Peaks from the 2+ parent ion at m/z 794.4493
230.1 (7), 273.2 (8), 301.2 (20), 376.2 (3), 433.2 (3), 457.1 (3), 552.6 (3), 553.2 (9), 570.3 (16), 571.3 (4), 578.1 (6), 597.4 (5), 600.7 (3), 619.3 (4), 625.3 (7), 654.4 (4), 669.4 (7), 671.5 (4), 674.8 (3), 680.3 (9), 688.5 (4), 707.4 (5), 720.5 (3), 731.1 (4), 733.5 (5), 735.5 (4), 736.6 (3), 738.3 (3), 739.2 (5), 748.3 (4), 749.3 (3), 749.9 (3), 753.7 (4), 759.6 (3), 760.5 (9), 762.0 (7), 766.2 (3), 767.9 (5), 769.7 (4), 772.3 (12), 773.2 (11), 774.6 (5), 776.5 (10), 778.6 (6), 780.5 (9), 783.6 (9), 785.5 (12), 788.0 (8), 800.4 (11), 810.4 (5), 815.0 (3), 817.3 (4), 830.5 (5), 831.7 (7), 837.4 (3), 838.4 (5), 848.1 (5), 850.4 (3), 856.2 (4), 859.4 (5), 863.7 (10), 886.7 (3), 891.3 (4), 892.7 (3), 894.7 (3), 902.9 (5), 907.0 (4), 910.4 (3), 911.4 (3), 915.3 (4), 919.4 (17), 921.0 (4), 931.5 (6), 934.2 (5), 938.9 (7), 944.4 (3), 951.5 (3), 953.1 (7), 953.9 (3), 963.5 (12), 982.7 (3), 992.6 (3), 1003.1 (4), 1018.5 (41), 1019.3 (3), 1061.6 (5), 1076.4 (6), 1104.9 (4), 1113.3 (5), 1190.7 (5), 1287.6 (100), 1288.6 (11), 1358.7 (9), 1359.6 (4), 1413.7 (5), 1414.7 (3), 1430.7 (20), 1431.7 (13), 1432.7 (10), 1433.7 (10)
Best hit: (tmt)-APNLYMVPQGIR (very strong, 99%)
Modifications: a TMT 6/10/11-plex tag on the N-terminus | Theoretical neutral mass: 1586.8806 Da | Matched intensity: 42% | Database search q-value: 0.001 | From protein: Myoferlin (MYOF, Q9NZM1) | Residues: 1287-1298 | Species: Homo sapiens | Precursor neutral mass: 1586.884 Da | Residues whose order the peaks leave open: N3-L4, P8-I11
Fragment annotation:
- y5, 570.3
- y6 +V, 669.4
- y7 +M, 800.4
- y8 +Y, 963.5
- y10 +NL, 1190.7
- y11 +P, 1287.6
- b1 +(tmt)-A, 301.2
- b4 +PNL, 625.3
- b6 +YM, 919.4
- b7 +V, 1018.5
- b11, 1413.7
- y5-NH3, 553.2
- a1, 273.2
- a4, 597.4
- a5, 760.5
- prec-H2O++, 785.5
- y5 13C, 571.3
- b7 13C, 1019.3
- y11 13C, 1288.6
- b11 13C, 1414.7

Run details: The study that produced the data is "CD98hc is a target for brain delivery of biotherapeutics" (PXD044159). Sample organism: Homo sapiens. The study engineers an Fc-based transport vehicle binding CD98hc (SLC3A2) to carry antibodies across the blood-brain barrier, and characterises its kinetics and biodistribution in knock-in mice and cynomolgus monkeys. These runs are TMT-multiplexed proteomics of isolated brain vessels (capillaries), likely used to profile membrane transporter targets such as CD98hc at the blood-brain barrier. The runs are two TMT sets, each split into 8 high-pH fractions. The sample was digested using trypsin. Instrument = Orbitrap Fusion; fragmentation = CID. Low-resolution MS/MS; allow 0.5 m/z on fragment masses.